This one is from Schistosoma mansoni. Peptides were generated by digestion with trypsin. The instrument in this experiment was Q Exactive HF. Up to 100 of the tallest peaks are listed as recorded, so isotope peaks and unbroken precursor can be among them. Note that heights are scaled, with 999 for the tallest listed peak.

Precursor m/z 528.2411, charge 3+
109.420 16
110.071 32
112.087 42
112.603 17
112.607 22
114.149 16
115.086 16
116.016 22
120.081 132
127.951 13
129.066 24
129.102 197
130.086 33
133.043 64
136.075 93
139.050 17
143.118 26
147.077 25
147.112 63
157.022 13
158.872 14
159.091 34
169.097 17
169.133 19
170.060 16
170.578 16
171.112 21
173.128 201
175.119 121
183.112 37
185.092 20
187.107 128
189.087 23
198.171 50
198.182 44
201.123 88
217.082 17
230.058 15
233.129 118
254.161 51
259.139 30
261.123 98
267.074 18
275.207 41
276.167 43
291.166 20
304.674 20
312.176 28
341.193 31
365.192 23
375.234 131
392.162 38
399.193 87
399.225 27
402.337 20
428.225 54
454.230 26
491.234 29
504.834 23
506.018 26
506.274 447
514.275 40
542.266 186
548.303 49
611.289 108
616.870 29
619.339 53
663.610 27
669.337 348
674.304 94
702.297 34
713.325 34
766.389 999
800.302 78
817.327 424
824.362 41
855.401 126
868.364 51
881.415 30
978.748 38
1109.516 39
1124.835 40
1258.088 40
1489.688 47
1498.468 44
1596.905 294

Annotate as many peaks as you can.
766.389 → y6
506.274 → y4
817.327 → b7
669.337 → y5
173.128 → int. VT-28
542.266 → b5
375.234 → y3
175.119 → y1
233.129 → int. PY-28
261.123 → int. PY
674.304 → a6
136.075 → imm. Y
201.123 → int. VT
800.302 → b7-17
133.043 → imm. C(cam)
428.225 → b4
254.161 → b2
276.167 → y2
112.087 → imm. R-17
514.275 → a5
392.162 → int. PYM
183.112 → int. VT-18
702.297 → b6
341.193 → b3
881.415 → y7
259.139 → y2-17
491.234 → int. PYMV
185.092 → int. PS

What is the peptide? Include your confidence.
RPSSNC(cam)DPYMVTR
Probability: 0.99

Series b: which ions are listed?
b2, b3, b4, b5, b6 and b7.

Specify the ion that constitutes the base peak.
Ion: y6. m/z: 766.389. Corresponds to the last 6 residues (PYMVTR), charge 1+.

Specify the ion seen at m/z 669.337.
Identity of m/z 669.337: y5 - the last 5 residues (YMVTR), charge 1+.